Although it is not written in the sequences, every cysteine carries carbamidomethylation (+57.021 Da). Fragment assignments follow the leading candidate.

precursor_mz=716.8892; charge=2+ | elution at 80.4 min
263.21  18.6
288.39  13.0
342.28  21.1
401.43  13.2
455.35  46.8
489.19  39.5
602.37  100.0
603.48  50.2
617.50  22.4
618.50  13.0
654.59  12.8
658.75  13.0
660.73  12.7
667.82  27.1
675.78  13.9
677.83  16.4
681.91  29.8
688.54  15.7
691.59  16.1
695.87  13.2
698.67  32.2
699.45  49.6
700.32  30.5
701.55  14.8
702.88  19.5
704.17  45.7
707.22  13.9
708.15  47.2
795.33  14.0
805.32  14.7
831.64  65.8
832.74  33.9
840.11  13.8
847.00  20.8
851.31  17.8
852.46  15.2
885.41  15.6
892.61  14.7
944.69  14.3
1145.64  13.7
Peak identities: {"288.39": "y2 +LR", "401.43": "y3 +I", "617.50": "y5 +SE", "831.64": "y7 +IT", "944.69": "y8 +I", "342.28": "b3 +[Gln->pyro-Glu]-QTE", "489.19": "b4 +F", "602.37": "b5 +I", "1145.64": "b10", "708.15": "p-H2O²⁺", "603.48": "b5 13C", "832.74": "y7 13C"}
Assignment: [Gln->pyro-Glu]-QTEFIITSEILR - 99%
Chemical formula: C65H105N15O21
Matched intensity: 43%
Protein: Tuberin (Tsc2, Q61037)
Observed mass: 1431.764 Da
Order not shown by the fragments: Q1-E3, I6-T7, S8-E9, L11-R12

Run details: Source organism: Mus musculus. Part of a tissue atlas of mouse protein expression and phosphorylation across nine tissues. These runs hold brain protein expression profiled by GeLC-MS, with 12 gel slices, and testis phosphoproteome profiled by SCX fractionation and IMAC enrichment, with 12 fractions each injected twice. Sample conditions: run type: fraction series; material: brain; extract: whole proteome, in-gel tryptic digest; fraction: 3. Enzymatic digestion was performed using trypsin. Data were collected with CID fragmentation on LTQ Orbitrap. Fragment tolerance: 0.5 m/z.